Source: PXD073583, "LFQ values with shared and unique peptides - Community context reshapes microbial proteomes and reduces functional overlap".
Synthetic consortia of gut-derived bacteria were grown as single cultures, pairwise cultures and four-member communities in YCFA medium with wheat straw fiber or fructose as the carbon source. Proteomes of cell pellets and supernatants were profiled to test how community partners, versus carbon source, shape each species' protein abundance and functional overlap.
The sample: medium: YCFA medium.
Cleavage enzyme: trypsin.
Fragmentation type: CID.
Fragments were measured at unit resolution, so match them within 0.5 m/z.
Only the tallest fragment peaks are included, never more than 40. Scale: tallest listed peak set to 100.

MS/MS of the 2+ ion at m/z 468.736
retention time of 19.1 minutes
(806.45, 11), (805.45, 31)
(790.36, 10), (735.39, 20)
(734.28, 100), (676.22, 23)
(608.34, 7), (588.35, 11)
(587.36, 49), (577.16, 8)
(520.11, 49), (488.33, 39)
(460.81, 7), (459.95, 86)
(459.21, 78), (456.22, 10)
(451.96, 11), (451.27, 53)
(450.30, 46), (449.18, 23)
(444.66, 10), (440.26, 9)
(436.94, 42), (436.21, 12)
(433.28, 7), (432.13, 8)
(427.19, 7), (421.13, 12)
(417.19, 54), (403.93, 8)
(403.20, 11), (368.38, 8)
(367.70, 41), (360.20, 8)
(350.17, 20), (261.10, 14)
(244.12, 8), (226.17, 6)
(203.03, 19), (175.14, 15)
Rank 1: MAM(ox)VAGVNK [confident]
Modifications: oxidation on M3
Elemental formula: C38H69N11O12S2
Taxon: Butyrivibrio fibrisolvens
Neutral mass: 935.457 Da
Residues whose order the peaks leave open: none
Assignments:
a2+: 175.14
b2+: 203.03
y2-NH3+: 244.12
y2+: 261.10
b3+: 350.17
y3+: 360.20
y7++: 367.70
y8++: 403.20
y4+: 417.19
a4+: 421.13
b4-NH3+: 432.13
b4+: 449.18
p-H2O++: 459.95
y5+: 488.33
b5+: 520.11
b6+: 577.16
y6+: 587.36
y6+ M+1: 588.35
b7+: 676.22
y7+: 734.28
y7+ M+1: 735.39
b8+: 790.36
y8+: 805.45
y8+ M+1: 806.45